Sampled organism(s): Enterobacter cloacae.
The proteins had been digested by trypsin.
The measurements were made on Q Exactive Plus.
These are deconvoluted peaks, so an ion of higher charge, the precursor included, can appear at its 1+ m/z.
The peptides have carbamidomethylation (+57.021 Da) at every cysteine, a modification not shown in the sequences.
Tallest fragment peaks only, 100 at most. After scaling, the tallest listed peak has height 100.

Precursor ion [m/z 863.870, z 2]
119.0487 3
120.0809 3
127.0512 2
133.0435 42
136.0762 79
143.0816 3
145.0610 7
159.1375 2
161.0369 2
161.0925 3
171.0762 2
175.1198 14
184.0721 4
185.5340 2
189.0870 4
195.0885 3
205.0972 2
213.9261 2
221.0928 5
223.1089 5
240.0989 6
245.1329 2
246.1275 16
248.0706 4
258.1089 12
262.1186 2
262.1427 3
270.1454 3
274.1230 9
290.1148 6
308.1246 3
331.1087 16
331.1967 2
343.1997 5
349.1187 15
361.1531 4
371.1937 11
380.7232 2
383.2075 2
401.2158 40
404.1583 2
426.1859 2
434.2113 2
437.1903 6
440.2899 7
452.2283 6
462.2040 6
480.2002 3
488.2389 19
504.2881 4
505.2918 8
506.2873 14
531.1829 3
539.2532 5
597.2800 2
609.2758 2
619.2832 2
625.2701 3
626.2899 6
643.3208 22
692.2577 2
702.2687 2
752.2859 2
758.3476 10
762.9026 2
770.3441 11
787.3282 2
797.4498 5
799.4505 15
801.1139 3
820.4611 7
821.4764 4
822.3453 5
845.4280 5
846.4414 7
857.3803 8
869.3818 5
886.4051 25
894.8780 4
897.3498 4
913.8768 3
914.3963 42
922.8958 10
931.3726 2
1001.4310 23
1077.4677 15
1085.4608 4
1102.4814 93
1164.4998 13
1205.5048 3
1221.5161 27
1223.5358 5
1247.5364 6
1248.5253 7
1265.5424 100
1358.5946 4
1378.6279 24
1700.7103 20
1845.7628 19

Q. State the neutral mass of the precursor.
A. It comes to 1725.725 Da, via (m/z − 1.00728) × 2.

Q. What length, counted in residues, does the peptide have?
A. It contains 14 residues.

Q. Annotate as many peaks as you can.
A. 175.1198 [y1 +R], 401.2158 [y3 +PE], 643.3208 [y5 +NQ], 758.3476 [y6 +D], 886.4051 [y7 +Q], 1001.4310 [y8 +D], 1102.4814 [y9 +T], 1265.5424 [y10 +Y], 1378.6279 [y11 +L], 189.0870 [b2 +TS], 349.1187 [b3 +C], 462.2040 [b4 +L], 625.2701 [b5 +Y], 383.2075 [y3-H2O], 626.2899 [y5-NH3], 869.3818 [y7-NH3], 1085.4608 [y9-NH3], 1247.5364 [y10-H2O], 1248.5253 [y10-NH3], 171.0762 [b2-H2O], 331.1087 [b3-H2O], 161.0925 [a2], 434.2113 [a4], 246.1275 [internal-CL-CO], 248.0706 [internal-SC], 274.1230 [internal-CL], 361.1531 [internal-SCL], 437.1903 [internal-CLY], 133.0435 [C(cam) immonium], 136.0762 [Y immonium]

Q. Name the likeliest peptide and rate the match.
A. TSCLYTDQDNQPER
Reliability: secure

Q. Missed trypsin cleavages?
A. No missed sites.